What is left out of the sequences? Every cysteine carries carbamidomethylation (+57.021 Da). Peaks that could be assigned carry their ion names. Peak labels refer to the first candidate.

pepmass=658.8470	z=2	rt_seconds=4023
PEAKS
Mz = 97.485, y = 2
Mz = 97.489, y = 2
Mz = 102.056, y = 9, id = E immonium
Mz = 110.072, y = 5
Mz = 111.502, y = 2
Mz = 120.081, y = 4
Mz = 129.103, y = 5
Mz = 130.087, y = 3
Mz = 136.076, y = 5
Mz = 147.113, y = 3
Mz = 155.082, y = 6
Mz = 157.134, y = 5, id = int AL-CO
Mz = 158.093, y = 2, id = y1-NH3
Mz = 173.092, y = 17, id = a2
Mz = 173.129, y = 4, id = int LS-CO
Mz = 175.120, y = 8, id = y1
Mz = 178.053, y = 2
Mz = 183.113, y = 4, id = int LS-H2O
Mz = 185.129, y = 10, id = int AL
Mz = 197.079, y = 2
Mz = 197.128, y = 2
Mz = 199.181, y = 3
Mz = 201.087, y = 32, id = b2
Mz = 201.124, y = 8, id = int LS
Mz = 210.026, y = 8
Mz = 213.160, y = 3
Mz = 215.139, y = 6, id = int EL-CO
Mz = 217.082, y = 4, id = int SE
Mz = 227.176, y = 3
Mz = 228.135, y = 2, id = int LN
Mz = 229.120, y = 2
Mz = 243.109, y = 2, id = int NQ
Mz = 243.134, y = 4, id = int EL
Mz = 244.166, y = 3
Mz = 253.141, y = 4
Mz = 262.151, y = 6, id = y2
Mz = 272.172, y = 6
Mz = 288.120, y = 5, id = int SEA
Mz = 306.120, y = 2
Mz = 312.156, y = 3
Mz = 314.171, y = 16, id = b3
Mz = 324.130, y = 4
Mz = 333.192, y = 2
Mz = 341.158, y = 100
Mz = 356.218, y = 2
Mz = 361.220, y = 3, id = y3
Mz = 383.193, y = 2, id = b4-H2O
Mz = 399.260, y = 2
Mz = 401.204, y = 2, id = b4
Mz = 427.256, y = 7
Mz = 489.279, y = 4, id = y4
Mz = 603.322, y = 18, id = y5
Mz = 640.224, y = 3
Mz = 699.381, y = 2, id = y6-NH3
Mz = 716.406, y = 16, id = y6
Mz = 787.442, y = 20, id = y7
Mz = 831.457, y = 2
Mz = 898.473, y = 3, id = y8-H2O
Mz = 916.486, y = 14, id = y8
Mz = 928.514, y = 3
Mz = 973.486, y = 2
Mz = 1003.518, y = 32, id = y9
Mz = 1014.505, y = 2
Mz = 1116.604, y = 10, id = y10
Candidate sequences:
* AELSEALNQVSR (0.99)
Mods: none | Formula: C54H93N17O21 | Calculated monoisotopic mass: 1315.6732 Da | Matched intensity: 56% | Bonds covered: 10 of 11 | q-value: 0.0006 | Order taken from the database: A1-E2

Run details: The protease used was trypsin. The fragmentation method was HCD, and the measurements were made on Q Exactive.